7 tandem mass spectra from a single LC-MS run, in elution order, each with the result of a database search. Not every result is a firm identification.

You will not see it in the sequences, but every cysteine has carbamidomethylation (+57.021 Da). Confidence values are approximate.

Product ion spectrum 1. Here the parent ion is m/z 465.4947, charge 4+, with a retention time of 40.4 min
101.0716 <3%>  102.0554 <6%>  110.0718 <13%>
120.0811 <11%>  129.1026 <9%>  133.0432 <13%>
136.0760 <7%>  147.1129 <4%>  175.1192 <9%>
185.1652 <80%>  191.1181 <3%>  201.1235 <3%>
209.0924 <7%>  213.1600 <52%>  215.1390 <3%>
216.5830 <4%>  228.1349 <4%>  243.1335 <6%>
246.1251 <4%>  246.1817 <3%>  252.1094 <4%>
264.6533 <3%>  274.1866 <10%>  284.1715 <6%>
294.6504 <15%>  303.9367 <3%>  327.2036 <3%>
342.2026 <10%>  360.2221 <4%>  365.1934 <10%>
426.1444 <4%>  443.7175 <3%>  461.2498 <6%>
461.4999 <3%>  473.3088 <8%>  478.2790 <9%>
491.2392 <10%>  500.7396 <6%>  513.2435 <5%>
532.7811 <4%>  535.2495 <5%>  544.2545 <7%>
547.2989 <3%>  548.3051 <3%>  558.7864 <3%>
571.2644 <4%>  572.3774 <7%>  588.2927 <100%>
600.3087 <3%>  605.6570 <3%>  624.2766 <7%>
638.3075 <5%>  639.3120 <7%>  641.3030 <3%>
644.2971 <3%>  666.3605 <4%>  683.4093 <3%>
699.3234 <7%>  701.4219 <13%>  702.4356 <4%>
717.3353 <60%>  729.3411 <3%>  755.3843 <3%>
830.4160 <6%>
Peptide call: KKSPSEN[Deamidated]GGNSAEVLNVK
Estimated confidence: 75%
Labelled peaks:
102.0554	imm(E)
129.1026	b2(2+)
147.1129	y1
246.1817	y2
327.2036	b3-17
360.2221	y3
443.7175	b9(2+)
473.3088	y4
500.7396	b10(2+)
535.2495	b11-18(2+)
544.2545	b11(2+)
571.2644	b12-17(2+)
572.3774	y5
644.2971	b13(2+)
683.4093	y6-18
701.4219	y6

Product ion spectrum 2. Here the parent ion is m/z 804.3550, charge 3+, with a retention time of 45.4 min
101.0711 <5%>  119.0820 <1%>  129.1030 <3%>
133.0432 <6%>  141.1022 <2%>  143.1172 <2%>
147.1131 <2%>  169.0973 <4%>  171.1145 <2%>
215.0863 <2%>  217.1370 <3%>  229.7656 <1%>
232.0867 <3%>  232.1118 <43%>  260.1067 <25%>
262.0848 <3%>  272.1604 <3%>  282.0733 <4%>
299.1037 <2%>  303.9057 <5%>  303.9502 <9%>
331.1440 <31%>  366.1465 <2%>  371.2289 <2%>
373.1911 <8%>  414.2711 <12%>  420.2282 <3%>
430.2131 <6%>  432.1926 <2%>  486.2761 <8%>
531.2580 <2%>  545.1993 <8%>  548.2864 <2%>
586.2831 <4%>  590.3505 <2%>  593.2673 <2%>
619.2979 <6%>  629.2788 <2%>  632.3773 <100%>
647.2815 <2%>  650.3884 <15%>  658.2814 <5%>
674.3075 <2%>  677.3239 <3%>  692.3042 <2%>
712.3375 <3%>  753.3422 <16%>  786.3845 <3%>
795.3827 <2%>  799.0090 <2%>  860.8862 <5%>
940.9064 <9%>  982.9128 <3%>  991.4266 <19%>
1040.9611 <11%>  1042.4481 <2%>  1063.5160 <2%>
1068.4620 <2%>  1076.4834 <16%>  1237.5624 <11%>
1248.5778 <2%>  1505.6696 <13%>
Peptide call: CVAVTCSQPCNAEEKEQCLK
Estimated confidence: 99%
Matched intensity: 50%
Bonds covered: 11 of 19
Specificity: one end was not made by the enzyme
Labelled peaks:
101.0711	imm(Q)
129.1030	y1-18
133.0432	a1
143.1172	VA-28 internal
147.1131	y1
171.1145	VA internal
232.1118	a2
260.1067	b2
262.0848	TC internal
272.1604	AVT internal
331.1440	b3
371.2289	VAVT internal
420.2282	y3
430.2131	b4
432.1926	AVTC internal
531.2580	b5
548.2864	y4
677.3239	y5
753.3422	y12(2+)
860.8862	y14(2+)
940.9064	y15(2+)
982.9128	y16-17(2+)
991.4266	y16(2+)
1040.9611	y17(2+)
1063.5160	y8
1076.4834	y18(2+)
1505.6696	y12

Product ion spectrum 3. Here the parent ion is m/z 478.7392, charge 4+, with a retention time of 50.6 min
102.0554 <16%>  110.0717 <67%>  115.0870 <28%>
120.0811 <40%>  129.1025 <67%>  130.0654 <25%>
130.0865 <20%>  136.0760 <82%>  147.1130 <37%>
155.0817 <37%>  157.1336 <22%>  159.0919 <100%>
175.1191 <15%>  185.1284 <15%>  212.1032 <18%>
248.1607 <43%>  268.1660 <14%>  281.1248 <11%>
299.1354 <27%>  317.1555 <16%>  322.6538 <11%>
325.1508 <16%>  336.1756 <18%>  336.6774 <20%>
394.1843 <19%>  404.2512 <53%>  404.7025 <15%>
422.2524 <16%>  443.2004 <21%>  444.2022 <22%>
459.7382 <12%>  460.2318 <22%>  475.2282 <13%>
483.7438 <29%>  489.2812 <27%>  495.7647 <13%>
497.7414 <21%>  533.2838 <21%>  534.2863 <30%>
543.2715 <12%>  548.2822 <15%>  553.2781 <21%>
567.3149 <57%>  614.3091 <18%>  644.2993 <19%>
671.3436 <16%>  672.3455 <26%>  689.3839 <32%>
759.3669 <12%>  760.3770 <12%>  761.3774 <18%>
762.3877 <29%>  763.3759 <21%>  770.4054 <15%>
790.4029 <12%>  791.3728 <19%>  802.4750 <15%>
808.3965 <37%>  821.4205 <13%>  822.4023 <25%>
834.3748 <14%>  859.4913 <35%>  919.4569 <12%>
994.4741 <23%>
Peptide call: KGVHAEEGWPNS[Dehydrated]AYGVTK
Estimated confidence: 35%
Labelled peaks:
102.0554	imm(E)
110.0717	imm(H)
129.1025	y1-18
130.0865	y1-17
136.0760	imm(Y)
147.1130	y1
159.0919	imm(W)
248.1607	y2
268.1660	b3-17
281.1248	PNS[Dehydrated] internal
404.2512	y4
404.7025	b8(2+)
422.2524	b4
459.7382	y9(2+)
497.7414	b9(2+)
567.3149	y5
791.3728	b8-17
808.3965	b8
821.4205	y8
994.4741	b9

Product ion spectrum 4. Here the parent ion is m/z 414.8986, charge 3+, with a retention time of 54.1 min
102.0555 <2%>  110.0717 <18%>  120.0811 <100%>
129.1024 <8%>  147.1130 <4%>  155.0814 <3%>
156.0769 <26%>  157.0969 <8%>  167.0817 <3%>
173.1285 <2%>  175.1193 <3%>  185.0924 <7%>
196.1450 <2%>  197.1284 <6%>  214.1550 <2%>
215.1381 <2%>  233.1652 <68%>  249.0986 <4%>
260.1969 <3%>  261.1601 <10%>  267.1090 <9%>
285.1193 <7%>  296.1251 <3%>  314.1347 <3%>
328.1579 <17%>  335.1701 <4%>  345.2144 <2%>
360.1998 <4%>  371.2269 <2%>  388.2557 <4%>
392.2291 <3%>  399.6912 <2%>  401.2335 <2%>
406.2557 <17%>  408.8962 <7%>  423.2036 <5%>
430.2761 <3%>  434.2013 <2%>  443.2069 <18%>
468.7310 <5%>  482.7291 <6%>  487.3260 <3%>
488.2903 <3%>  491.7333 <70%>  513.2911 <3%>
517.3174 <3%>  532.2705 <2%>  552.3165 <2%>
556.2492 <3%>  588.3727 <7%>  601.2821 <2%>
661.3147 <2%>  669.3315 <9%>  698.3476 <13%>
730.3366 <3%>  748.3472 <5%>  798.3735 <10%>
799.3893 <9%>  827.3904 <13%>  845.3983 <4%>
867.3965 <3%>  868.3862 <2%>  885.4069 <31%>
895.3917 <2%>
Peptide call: QAEIEALKGQR
Estimated confidence: 30%
Labelled peaks:
102.0555	imm(E)
175.1193	y1
360.1998	y3
392.2291	y7-18(2+)
401.2335	y7(2+)
408.8962	precursor-18(3+)
488.2903	y4
513.2911	y9-18(2+)

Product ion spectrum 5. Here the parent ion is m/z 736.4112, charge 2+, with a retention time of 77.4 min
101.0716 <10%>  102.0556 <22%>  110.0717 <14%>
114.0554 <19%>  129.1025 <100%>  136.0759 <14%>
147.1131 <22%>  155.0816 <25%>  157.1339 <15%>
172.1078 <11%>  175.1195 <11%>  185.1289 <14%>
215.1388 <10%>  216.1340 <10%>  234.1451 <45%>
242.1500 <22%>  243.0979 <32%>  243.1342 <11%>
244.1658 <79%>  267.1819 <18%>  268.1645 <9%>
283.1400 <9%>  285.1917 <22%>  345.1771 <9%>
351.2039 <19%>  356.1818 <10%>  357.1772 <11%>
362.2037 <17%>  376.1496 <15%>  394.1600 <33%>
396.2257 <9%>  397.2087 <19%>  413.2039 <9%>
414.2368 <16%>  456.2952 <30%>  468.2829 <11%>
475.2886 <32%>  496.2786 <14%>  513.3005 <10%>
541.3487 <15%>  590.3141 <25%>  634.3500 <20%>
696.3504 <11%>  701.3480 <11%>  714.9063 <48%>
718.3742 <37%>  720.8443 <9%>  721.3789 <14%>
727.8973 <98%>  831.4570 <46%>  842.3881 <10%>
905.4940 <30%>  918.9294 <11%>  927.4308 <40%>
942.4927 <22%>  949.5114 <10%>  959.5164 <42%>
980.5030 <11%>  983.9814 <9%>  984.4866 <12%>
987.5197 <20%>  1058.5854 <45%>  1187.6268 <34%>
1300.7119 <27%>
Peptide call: [Carbamyl]-KLEVQLQDLQSK
Estimated confidence: 85%
Matched intensity: 58%
Bonds covered: 11 of 11
Labelled peaks:
101.0716	imm(Q)
102.0556	imm(E)
129.1025	y1-18
147.1131	y1
172.1078	b1
215.1388	LE-28 internal
216.1340	y2-18
234.1451	y2
242.1500	QL internal
243.1342	LE internal
267.1819	b2-18
268.1645	b2-17
285.1917	b2
345.1771	y3-17
357.1772	EVQ internal
362.2037	y3
396.2257	b3-18
397.2087	b3-17
414.2368	b3
475.2886	y4
496.2786	b4-17
513.3005	b4
590.3141	y5
701.3480	y6-17
718.3742	y6
727.8973	precursor-17(2+)
831.4570	y7
942.4927	y8-17
959.5164	y8
980.5030	b8-17
1058.5854	y9
1187.6268	y10
1300.7119	y11

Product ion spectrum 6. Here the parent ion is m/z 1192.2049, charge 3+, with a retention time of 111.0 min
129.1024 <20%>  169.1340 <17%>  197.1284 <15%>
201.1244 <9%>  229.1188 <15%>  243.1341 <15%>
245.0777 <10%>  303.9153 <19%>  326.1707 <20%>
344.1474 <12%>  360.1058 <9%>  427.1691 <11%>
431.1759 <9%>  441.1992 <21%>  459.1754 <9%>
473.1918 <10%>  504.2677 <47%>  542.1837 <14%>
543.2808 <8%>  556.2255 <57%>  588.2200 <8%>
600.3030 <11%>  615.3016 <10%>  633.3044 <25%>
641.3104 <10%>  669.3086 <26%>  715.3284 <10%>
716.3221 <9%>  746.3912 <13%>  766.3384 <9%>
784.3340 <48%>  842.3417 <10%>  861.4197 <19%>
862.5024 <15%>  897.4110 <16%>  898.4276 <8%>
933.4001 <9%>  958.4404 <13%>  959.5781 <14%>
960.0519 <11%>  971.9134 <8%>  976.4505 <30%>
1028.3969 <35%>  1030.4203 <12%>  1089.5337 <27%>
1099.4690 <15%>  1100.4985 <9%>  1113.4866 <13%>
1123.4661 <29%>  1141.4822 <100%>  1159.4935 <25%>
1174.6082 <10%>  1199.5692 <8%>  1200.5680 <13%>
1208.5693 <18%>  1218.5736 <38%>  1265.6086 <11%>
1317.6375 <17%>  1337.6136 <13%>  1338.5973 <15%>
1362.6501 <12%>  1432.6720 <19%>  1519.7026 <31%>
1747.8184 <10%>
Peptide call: EPW[Dioxidation]DGKDGELPVEDDIDLSDVELDDLEKDEL
Estimated confidence: 35%
Labelled peaks:
169.1340	PV-28 internal
197.1284	PV internal
201.1244	LS internal
229.1188	VE internal
243.1341	y2-18
245.0777	ED internal
326.1707	PVE internal
344.1474	VED internal
360.1058	EDD internal
431.1759	DLSD internal
441.1992	PVED internal
459.1754	VEDD internal
473.1918	EDDI internal
504.2677	y4
542.1837	b4-18
556.2255	PVEDD internal
615.3016	y5-18
633.3044	y5
669.3086	b12-18(2+)
746.3912	y6
842.3417	b7-18
861.4197	y7
958.4404	y8-18
971.9134	b17(2+)
976.4505	y8
1028.3969	b9-18
1089.5337	y9
1141.4822	b10-18
1159.4935	b10
1199.5692	y21-18(2+)
1200.5680	y10-18
1208.5693	y21(2+)
1218.5736	y10
1317.6375	y11
1337.6136	b12-18
1338.5973	b12-17
1432.6720	y12
1519.7026	y13
1747.8184	y15

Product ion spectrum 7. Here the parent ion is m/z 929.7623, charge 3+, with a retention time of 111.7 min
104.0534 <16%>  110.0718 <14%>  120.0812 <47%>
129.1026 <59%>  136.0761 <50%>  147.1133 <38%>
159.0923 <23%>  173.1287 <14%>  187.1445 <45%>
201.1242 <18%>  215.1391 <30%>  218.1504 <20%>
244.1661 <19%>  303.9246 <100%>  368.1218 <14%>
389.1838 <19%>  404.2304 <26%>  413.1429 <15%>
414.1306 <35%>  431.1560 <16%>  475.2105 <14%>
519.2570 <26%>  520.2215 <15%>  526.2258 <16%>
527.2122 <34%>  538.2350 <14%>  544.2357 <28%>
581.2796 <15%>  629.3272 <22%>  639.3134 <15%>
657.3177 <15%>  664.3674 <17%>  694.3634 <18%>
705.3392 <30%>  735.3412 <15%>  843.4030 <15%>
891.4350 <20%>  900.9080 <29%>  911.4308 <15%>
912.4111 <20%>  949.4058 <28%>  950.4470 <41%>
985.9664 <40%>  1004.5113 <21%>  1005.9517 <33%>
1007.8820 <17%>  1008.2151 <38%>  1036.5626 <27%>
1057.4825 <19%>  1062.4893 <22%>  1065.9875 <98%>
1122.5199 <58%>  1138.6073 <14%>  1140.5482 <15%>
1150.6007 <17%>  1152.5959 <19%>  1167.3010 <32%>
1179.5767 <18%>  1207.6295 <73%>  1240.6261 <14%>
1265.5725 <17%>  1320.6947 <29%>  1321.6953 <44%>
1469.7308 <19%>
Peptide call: SN[Deamidated]GGNLLCAVDESNDHVLSVWDWAK
Estimated confidence: 95%
Matched intensity: 47%
Bonds covered: 16 of 24
Labelled peaks:
110.0718	imm(H)
129.1026	y1-18
147.1133	y1
159.0923	imm(W)
201.1242	y2-17
218.1504	y2
404.2304	y3
413.1429	b5-18
414.1306	b5-17
431.1560	b5
519.2570	y4
526.2258	b6-18
527.2122	b6-17
544.2357	b6
629.3272	a7
639.3134	b7-18
657.3177	b7
705.3392	y5
843.4030	y14(2+)
891.4350	y7
900.9080	y15(2+)
950.4470	y16(2+)
985.9664	y17(2+)
1004.5113	y8
1057.4825	y18-17(2+)
1065.9875	y18(2+)
1122.5199	y19(2+)
1240.6261	y10
1469.7308	y12

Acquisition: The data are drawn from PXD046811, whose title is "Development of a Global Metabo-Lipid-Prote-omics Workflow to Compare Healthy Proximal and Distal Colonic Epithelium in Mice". The material is from Mus musculus. Recorded for this sample: genotype: wild type; health: healthy. Peptides were produced with trypsin as the protease. Measured on Q Exactive HF-X (HCD).